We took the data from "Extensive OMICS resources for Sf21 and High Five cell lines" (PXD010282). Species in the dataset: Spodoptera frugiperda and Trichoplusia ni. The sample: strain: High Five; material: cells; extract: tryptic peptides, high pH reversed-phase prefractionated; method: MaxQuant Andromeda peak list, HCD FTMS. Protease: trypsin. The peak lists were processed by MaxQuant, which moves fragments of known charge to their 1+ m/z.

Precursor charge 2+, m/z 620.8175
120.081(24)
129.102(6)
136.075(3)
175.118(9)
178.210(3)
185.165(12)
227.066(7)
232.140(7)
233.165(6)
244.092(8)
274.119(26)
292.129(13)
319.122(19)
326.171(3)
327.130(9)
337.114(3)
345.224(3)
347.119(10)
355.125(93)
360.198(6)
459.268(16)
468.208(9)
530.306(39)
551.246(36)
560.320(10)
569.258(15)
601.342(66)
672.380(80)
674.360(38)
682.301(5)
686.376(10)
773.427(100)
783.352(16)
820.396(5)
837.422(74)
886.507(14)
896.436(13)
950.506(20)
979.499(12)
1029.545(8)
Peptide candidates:
  [Gln->pyro-Glu]-QDQLTAAANLGR [99%]
Molecular formula: C51H85N17O19 | Monoisotopic mass: 1239.6208 Da | Precursor error: -0.3 ppm | Matched intensity: 60% | Neutral mass: 1239.620 Da | Order not shown by the fragments: Q1-D2
Peak identities:
- 175.118: y1
- 232.140: y2
- 345.224: y3
- 459.268: y4
- 530.306: y5
- 601.342: y6
- 672.380: y7
- 773.427: y8
- 886.507: y9
- 227.066: b2
- 355.125: b3
- 468.208: b4
- 569.258: b5
- 337.114: b3-H2O
- 551.246: b5-H2O
- 327.130: a3
- 244.092: internal DQ